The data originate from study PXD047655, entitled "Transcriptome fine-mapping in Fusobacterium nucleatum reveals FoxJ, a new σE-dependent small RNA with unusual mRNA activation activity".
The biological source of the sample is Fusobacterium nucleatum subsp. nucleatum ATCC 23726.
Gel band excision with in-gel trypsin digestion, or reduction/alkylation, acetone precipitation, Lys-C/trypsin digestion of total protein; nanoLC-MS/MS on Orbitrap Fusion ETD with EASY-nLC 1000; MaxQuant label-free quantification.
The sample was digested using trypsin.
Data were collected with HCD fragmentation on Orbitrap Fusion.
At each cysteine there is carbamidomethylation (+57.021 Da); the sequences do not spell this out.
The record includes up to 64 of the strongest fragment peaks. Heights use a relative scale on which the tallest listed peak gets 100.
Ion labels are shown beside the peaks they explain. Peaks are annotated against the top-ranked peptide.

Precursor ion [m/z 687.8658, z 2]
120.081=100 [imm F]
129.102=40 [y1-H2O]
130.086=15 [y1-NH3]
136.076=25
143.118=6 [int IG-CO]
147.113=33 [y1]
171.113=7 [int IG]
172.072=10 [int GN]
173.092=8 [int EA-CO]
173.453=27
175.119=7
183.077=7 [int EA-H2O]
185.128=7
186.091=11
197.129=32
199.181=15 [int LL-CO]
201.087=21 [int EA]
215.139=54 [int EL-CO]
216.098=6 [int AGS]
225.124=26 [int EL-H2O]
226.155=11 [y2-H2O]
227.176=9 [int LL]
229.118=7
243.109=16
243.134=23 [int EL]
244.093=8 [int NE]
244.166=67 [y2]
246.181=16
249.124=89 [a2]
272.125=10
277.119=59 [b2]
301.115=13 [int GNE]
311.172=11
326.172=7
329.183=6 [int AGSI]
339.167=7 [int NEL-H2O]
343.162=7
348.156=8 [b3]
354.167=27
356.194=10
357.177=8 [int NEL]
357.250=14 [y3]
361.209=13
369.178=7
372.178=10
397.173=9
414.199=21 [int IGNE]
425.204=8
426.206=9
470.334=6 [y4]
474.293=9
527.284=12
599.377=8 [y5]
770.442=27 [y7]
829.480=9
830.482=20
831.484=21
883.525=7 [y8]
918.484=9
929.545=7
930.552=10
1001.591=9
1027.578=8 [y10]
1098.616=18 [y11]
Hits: {"FEAGSIGNELLPK": "99%"}
Mass error: -1.5 ppm
Explained intensity: 67%
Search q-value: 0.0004
Species: Fusobacterium nucleatum
Measured neutral mass: 1373.717 Da
Residues the ladder does not order: F1-E2, G4-S5, G7-N8